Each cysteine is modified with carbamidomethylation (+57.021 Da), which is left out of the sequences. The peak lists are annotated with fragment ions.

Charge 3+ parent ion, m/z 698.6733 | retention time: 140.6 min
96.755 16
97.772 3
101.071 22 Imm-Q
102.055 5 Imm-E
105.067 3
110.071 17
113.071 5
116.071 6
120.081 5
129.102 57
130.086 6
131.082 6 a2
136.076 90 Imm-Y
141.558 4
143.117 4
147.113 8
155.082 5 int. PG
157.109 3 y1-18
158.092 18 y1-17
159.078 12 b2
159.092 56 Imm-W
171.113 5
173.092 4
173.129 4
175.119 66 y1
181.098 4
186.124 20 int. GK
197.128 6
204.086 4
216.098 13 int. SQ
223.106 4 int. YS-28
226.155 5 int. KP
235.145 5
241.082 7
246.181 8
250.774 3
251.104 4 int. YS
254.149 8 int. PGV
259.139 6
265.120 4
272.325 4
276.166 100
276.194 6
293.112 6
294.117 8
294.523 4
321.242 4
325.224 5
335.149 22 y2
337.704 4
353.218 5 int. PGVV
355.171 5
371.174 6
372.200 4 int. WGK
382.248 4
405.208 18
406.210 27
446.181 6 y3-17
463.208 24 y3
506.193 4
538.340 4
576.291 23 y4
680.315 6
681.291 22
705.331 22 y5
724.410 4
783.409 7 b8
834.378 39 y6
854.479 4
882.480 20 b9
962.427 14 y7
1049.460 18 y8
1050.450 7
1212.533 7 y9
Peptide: GTWGKPGVVYSQEELQCR, near certain, 99%
Modifications: only the fixed ones
Chemical formula: C91H140N26O29S
Mass error: -0.9 ppm
Intensity explained: 55%
Bonds covered: 11 of 17

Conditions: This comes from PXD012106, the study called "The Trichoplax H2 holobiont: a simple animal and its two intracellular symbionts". Species sampled: Trichoplax sp. H2. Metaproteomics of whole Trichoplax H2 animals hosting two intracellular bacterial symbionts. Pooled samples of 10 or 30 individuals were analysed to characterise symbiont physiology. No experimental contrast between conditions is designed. Experimental condition: material: whole animals. Proteins were digested with trypsin. The fragmentation method was HCD, and the measurements were made on Q Exactive.